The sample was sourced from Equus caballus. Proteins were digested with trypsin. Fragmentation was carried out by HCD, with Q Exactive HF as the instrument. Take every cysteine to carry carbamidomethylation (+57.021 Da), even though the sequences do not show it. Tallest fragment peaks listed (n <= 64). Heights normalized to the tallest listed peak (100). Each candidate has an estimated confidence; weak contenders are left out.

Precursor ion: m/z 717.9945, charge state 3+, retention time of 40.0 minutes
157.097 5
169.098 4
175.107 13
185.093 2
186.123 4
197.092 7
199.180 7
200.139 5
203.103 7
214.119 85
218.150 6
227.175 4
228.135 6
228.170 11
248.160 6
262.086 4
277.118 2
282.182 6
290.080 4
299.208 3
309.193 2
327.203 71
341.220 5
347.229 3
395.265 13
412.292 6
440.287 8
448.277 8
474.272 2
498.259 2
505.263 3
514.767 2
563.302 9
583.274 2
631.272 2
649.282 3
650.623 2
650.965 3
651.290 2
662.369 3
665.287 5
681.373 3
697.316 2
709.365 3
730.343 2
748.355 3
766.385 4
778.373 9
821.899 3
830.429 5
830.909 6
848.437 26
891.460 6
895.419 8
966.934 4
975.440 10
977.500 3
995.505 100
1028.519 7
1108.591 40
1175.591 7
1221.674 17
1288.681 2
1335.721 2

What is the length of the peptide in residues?
Residues: 18.

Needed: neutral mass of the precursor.
2150.962 Da [(m/z − 1.00728) × 3].

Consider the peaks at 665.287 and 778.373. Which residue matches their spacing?
Observed 113.086, residue mass 113.084, matched to leucine or isoleucine (L/I).

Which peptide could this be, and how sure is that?
TTCEENEIFHILCGTEAK
Estimated confidence: 0.99
Not ruled out: nothing close

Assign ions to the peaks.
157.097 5 ?
169.098 4 ?
175.107 13 a2
185.093 2 b2-H2O
186.123 4 ?
197.092 7 ?
199.180 7 ?
200.139 5 y2-H2O
203.103 7 b2
214.119 85 ?
218.150 6 y2
227.175 4 ?
228.135 6 ?
228.170 11 ?
248.160 6 ?
262.086 4 ?
277.118 2 ?
282.182 6 ?
290.080 4 ?
299.208 3 ?
309.193 2 ?
327.203 71 ?
341.220 5 ?
347.229 3 ?
395.265 13 ?
412.292 6 ?
440.287 8 ?
448.277 8 ?
474.272 2 ?
498.259 2 ?
505.263 3 y5
514.767 2 y9²⁺
563.302 9 ?
583.274 2 ?
631.272 2 b10²⁺
649.282 3 ?
650.623 2 ?
650.965 3 ?
651.290 2 ?
662.369 3 ?
665.287 5 y6
681.373 3 ?
697.316 2 ?
709.365 3 y12²⁺
730.343 2 ?
748.355 3 ?
766.385 4 y13²⁺
778.373 9 y7
821.899 3 y14-H2O²⁺
830.429 5 ?
830.909 6 y14²⁺
848.437 26 ?
891.460 6 y8
895.419 8 y15²⁺
966.934 4 y16-NH3²⁺
975.440 10 y16²⁺
977.500 3 ?
995.505 100 ?
1028.519 7 y9
1108.591 40 ?
1175.591 7 y10
1221.674 17 ?
1288.681 2 y11
1335.721 2 ?